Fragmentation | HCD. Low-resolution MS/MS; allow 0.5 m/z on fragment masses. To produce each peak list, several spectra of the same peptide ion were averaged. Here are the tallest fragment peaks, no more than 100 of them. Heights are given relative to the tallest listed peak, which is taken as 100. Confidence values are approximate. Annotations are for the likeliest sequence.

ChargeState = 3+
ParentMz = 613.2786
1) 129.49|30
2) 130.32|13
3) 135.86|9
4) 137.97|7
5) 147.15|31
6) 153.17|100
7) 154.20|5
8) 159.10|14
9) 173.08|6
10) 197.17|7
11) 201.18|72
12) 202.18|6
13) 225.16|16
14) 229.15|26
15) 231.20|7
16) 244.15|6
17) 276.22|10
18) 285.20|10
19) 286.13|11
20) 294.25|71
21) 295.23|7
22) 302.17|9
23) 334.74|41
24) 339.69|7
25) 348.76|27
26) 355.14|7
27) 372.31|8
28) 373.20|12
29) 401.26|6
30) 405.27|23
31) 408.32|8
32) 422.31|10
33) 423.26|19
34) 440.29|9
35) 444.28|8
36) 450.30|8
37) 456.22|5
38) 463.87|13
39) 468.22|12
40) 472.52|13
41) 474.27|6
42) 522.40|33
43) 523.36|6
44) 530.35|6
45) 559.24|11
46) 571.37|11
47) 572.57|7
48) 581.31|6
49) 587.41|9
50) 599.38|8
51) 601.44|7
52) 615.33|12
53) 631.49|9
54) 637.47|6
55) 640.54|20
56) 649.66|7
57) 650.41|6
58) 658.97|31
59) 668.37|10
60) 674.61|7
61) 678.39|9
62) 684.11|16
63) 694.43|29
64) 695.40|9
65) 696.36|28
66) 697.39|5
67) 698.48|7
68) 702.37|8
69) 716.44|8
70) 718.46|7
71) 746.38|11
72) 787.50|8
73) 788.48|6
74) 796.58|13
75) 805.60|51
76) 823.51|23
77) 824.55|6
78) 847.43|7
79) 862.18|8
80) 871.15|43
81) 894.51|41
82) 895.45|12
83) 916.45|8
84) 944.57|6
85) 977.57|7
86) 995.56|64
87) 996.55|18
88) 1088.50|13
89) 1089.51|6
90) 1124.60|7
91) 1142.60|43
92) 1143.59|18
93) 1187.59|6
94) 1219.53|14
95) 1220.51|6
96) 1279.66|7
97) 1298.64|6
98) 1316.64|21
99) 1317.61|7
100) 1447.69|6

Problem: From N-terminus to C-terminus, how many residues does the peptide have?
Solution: Residues: 16.

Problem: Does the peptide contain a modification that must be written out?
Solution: None to report.

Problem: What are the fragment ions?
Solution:
147.15 → y1 +K
294.25 → y2 +F
423.26 → y3 +E
522.40 → y4 +V
637.47 → y5 +D
694.43 → y6 +G
823.51 → y7 +E
894.51 → y8 +A
995.56 → y9 +T
1142.60 → y10 +F
1279.66 → y11 +H
640.54 → y11++
684.11 → y12++ +S
805.60 → y14++ +GW
871.15 → y15++ +M
229.15 → b2 +PM
286.13 → b3 +G
559.24 → b5 +WS
696.36 → b6 +H
348.76 → b6++
422.31 → b7++ +F
944.57 → b8 +T
601.44 → b11++ +AEG
1316.64 → b12 +D
658.97 → b12++
276.22 → y2-H2O
405.27 → y3-H2O
977.57 → y9-H2O
1124.60 → y10-H2O
631.49 → y11-H2O++
796.58 → y14-H2O++
862.18 → y15-H2O++
678.39 → b6-H2O
463.87 → b8-H2O++
1298.64 → b12-H2O
201.18 → a2
444.28 → a4
668.37 → a6
159.10 → W immonium
523.36 → y4 13C
695.40 → y6 13C
697.39 → b6 13C
824.55 → y7 13C
895.45 → y8 13C
996.55 → y9 13C
1143.59 → y10 13C
1317.61 → b12 13C

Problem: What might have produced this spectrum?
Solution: PMGWSHFTAEGDVEFK (confidence 99%)

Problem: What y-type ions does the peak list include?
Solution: y1, y2, y3, y4, y5, y6, y7, y8, y9, y10, y11, y12, y14 and y15.

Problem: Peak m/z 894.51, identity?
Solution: The ion y8 accounts for m/z 894.51: the last 8 residues (AEGDVEFK), charge 1+.

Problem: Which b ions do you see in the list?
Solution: b2, b3, b5, b6, b7, b8, b11 and b12.